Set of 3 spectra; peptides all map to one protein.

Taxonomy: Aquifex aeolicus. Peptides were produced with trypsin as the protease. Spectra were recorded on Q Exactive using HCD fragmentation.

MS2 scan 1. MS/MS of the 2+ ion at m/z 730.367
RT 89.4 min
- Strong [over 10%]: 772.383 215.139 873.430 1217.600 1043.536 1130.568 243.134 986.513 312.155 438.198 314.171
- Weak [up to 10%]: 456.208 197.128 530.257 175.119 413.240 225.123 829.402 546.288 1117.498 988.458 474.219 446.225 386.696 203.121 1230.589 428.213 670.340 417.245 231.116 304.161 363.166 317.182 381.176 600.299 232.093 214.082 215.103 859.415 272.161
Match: EISSGLTPEEIER [99%]
Fragment matches: 175.119 y1, 304.161 y2, 417.245 y3, 546.288 y4, 772.383 y6, 386.696 y6²⁺, 873.430 y7, 986.513 y8, 1043.536 y9, 1130.568 y10, 1217.600 y11, 243.134 b2, 474.219 b5, 428.213 y7-H2O²⁺, 600.299 y11-H2O²⁺, 225.123 b2-H2O, 312.155 b3-H2O, 456.208 b5-H2O, 670.340 b7-H2O, 215.139 a2, 446.225 a5, 214.082 int. SSG-H2O, 232.093 int. SSG, 272.161 int. GLT

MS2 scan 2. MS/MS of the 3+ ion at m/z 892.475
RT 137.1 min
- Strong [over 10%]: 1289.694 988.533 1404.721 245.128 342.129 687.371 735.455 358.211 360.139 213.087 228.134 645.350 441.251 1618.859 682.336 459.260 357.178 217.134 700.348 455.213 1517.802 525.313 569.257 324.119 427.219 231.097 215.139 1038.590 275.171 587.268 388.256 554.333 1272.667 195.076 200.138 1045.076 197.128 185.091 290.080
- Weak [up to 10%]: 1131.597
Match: ETEINLPFITIDPNTNQPLHLQK [99%]
Fragment matches: 275.171 y2, 388.256 y3, 525.313 y4, 735.455 y6, 1289.694 y11, 645.350 y11²⁺, 1404.721 y12, 1517.802 y13, 1618.859 y14, 988.533 y17²⁺, 1045.076 y18²⁺, 231.097 b2, 360.139 b3, 587.268 b5, 700.348 b6, 1272.667 y11-NH3, 213.087 b2-H2O, 342.129 b3-H2O, 455.213 b4-H2O, 569.257 b5-H2O, 682.336 b6-H2O, 197.128 int. IT-H2O, 200.138 int. IN-CO, 215.139 int. IT, 217.134 int. PF-CO, 228.134 int. IN, 245.128 int. PF, 357.178 int. EIN, 358.211 int. LPF, 427.219 int. TIDP, 459.260 int. PFIT, 687.371 int. PFITID

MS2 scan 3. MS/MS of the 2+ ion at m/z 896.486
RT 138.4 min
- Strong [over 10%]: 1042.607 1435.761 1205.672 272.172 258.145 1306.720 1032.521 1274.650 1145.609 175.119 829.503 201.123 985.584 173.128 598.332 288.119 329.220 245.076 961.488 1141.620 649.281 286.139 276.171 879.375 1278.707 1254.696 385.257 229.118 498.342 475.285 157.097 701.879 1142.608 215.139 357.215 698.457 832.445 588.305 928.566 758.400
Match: SLGVETYGGVMTVLIPR [99%]
Fragment matches: 175.119 y1, 272.172 y2, 385.257 y3, 498.342 y4, 698.457 y6, 829.503 y7, 928.566 y8, 985.584 y9, 1042.607 y10, 1205.672 y11, 1306.720 y12, 1435.761 y13, 201.123 b2, 258.145 b3, 357.215 b4, 173.128 a2, 329.220 a4, 157.097 int. GV, 229.118 int. VE, 286.139 int. GVE

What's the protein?
Chaperone protein DnaK (dnaK, O67118).

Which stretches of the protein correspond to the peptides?
ETEINLPFITIDPNTNQPLHLQK (277-299), SLGVETYGGVMTVLIPR (399-415), EISSGLTPEEIER (503-515).

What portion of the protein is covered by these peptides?
They cover 53 of 632 residues (8%).